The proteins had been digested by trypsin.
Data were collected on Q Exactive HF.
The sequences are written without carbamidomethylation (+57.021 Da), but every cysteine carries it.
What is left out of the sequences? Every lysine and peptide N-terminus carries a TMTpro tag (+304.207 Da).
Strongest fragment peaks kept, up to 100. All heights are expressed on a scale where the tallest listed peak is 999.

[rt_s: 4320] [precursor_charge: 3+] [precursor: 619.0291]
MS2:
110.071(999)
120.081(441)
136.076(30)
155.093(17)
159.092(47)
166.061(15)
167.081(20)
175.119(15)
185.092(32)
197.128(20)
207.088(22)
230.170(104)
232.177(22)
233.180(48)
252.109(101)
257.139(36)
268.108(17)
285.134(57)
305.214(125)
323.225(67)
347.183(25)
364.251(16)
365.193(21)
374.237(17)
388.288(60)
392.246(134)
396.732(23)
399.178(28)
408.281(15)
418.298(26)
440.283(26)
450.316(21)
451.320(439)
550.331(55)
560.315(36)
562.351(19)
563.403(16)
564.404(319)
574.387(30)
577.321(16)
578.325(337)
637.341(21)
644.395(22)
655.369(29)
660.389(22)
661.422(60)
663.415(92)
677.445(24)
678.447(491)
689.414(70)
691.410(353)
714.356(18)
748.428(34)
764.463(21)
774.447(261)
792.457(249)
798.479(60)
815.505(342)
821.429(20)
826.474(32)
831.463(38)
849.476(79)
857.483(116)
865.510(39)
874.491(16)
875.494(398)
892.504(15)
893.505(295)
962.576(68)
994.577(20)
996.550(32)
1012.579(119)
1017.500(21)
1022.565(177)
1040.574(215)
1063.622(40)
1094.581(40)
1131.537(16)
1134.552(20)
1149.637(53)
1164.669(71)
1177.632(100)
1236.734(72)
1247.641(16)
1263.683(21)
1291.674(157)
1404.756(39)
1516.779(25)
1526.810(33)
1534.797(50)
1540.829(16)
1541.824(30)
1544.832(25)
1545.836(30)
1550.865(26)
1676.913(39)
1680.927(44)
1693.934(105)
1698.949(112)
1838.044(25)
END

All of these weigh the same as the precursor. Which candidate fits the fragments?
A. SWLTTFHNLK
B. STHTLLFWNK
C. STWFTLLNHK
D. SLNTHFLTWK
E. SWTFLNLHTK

A: SWLTTFHNLK.

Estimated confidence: almost certain, 99%
Annotated peaks: {"451.320": "y(1)", "564.404": "y(2)", "678.447": "y(3)", "815.505": "y(4)", "962.576": "y(5)", "1063.622": "y(6)", "1164.669": "y(7)", "392.246": "b(1)", "578.325": "b(2)", "691.410": "b(3)", "792.457": "b(4)", "893.505": "b(5)", "1040.574": "b(6)", "1177.632": "b(7)", "1291.674": "b(8)", "1404.756": "b(9)", "661.422": "y(3)-NH3", "798.479": "y(4)-NH3", "560.315": "b(2)-H2O", "774.447": "b(4)-H2O", "875.494": "b(5)-H2O", "1022.565": "b(6)-H2O", "637.341": "b(8)-H2O++", "364.251": "a(1)", "550.331": "a(2)", "663.415": "a(3)", "764.463": "a(4)", "865.510": "a(5)", "1012.579": "a(6)", "1149.637": "a(7)", "1263.683": "a(8)", "252.109": "int. HN", "257.139": "int. FH-CO", "285.134": "int. FH", "365.193": "int. HNL", "399.178": "int. FHN", "110.071": "immonium H", "120.081": "immonium F", "159.092": "immonium W", "305.214": "cleaved tag"}